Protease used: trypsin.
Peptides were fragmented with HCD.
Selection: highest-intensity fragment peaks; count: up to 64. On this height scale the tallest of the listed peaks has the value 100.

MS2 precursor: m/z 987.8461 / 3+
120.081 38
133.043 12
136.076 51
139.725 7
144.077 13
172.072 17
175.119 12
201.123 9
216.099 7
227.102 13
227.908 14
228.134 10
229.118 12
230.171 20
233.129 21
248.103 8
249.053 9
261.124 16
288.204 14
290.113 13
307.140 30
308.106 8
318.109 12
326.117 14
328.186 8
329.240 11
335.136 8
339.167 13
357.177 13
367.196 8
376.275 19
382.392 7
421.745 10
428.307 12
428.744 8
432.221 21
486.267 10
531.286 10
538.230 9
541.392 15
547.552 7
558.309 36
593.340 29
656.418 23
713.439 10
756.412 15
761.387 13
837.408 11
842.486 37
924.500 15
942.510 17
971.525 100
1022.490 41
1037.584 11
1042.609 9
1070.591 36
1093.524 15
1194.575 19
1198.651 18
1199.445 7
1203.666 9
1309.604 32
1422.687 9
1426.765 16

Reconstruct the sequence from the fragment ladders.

In neutral form, the 3+ precursor at m/z 987.8461 has a mass of 2960.516 Da.

y series read C-terminus first; origin at water plus a proton (19.018):
y1 175.119: +156.101 = R
y2 288.204: +113.085 = L/I
y ion 593.340: +305.136 = a gap of unknown composition
y ion 837.408: +244.068 = a gap that fits D + E (order open)
y ion 1022.490: +185.082 = a gap that fits A + N, or G + Q (order open)
y ion 1093.524: +71.034 = A
y ion 1194.575: +101.051 = T
y ion 1309.604: +115.029 = D
y ion 1422.687: +113.083 = L/I
Remainder from the last y ion to MH+: 1538.84 = a gap of unknown composition

b ions in order from the N-terminus, measured from a proton (1.007):
b1 329.240: +328.233 = V with the terminal +229.16
b2 428.307: +99.067 = V
b3 541.392: +113.085 = L/I
b4 656.418: +115.026 = D
b5 713.439: +57.021 = G
b6 842.486: +129.047 = E
b7 971.525: +129.039 = E
b8 1070.591: +99.066 = V
b9 1198.651: +128.060 = Q
b11 1426.765: +228.114 = a gap that fits D + L/I, or E + V (order open)

The complement of y 1422.687 lies 113.08 from b 1426.765: L/I

Partial sequence: [TMT6plex]-VVLDGEEVQ(228.114 Da)LLDTA(185.082 Da)(244.068 Da)(305.136 Da)LR. L is written for L/I.

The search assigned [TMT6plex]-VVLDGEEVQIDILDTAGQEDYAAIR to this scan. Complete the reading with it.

The gap of 228.114 is ID, calculated 228.111.
The gap of 185.082 is GQ, calculated 185.080.
The gap of 244.068 is ED, calculated 244.070.
The gap of 305.136 is YAA, calculated 305.138.
Its calculated mass is 2960.518 Da, and the precursor gives 2960.516.

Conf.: 0.99
Interpreted peaks:
175.119 y1
288.204 y2
593.340 y5
837.408 y7
1022.490 y9
1093.524 y10
1194.575 y11
1309.604 y12
1422.687 y13
329.240 b1
428.307 b2
541.392 b3
656.418 b4
713.439 b5
842.486 b6
971.525 b7
1070.591 b8
1198.651 b9
1426.765 b11
201.123 int. LD-CO
228.134 int. VQ
229.118 int. LD
328.186 int. VLD
339.167 int. EVQ-H2O
357.177 int. EVQ
136.076 Y immonium
230.171 tag ion